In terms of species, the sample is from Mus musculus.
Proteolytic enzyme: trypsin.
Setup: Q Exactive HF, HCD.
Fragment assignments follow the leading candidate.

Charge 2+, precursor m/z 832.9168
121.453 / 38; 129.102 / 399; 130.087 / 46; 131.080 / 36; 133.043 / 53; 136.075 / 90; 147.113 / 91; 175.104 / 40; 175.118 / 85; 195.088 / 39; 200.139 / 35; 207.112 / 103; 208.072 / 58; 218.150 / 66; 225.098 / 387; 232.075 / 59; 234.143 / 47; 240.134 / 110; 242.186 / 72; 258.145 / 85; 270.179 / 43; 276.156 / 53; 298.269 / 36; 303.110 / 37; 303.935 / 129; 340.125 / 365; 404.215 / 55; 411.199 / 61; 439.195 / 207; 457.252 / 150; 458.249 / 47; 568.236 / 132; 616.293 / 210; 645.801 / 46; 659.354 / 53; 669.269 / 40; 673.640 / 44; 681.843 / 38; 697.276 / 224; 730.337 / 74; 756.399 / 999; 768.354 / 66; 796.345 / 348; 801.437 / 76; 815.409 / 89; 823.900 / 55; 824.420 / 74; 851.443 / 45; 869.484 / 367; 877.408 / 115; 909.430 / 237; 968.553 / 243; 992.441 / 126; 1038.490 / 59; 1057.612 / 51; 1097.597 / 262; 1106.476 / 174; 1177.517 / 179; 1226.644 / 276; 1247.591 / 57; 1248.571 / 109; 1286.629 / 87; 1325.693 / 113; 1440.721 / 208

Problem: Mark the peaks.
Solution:
- y(1), 175.118
- b(2), 225.098
- b(3), 340.125
- a(4), 411.199
- b(4), 439.195
- y(4), 457.252
- b(5), 568.236
- y(6), 659.354
- b(6), 697.276
- y(7), 756.399
- a(7), 768.354
- b(7), 796.345
- parent-H2O++, 823.900
- y(8), 869.484
- b(8), 909.430
- y(9), 968.553
- y(10), 1097.597
- y(11), 1226.644
- y(12), 1325.693
- y(13), 1440.721

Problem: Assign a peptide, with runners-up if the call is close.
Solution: SHDVEEVLPTTPANR
Chance of being right: 0.99
Probable second peptide in the scan: GTVC(cam)AANDFNPDADAK (2+, m/z 833.36): y(1) 147.113, y(2) 218.150, b(3) 258.145, y(4) 404.215, y(6) 616.293, y(7) 730.337, y(8) 877.408, y(10) 1106.476, y(11) 1177.517